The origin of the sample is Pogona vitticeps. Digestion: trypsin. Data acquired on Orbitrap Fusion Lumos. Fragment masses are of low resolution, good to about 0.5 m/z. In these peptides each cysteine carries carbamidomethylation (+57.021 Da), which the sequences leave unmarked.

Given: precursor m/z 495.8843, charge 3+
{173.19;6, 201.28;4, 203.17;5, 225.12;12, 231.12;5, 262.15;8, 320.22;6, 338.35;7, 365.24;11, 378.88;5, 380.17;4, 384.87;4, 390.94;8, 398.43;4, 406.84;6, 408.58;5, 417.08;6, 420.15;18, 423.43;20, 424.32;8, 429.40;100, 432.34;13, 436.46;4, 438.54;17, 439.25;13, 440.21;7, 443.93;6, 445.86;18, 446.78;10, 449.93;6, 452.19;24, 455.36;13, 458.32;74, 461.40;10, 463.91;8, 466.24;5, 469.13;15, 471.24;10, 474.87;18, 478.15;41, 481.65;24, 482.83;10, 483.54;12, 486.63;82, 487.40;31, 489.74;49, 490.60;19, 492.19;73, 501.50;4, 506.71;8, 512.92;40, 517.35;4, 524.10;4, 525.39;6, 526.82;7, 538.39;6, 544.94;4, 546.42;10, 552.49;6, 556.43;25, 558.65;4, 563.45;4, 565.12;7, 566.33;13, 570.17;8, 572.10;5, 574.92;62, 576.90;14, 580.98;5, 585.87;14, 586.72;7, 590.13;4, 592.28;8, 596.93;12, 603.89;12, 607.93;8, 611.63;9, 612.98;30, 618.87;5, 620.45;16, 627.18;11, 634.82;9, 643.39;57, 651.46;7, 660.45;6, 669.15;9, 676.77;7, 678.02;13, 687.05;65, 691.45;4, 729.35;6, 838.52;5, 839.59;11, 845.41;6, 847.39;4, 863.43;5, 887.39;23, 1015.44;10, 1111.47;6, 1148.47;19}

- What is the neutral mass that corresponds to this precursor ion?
  The m/z less the proton mass (1.00728), all multiplied by 3, is 1484.631 Da.

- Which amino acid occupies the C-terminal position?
  Aspartate (D).

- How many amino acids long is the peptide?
  13 residues.

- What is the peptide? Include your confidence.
  ISHGEDRCGPDKD (prob. 0.99)

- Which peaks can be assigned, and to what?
  262.15	y2
691.45	y6
847.39	y7
481.65	y8++
1148.47	y10
574.92	y10++
643.39	y11++
429.40	y11+++
687.05	y12++
458.32	y12+++
201.28	b2
524.10	b5
398.43	b7++
478.15	b8++
506.71	b9++
612.98	b11++
676.77	b12++
603.89	b11-H2O++
173.19	a2
546.42	y9++ or b10-H2O++
489.74	prec-H2O+++

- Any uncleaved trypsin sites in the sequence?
  2 missed, following R7 and K12.

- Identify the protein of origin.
  Protein S100-A7 (S100A7, A0A6J0V7A6), residues 109 to 121.

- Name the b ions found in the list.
  b2, b5, b7, b8, b9, b11 and b12.

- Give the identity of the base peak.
  You are looking at y11+++ at m/z 429.40, which corresponds to the last 11 residues (HGEDRCGPDKD), charge 3+.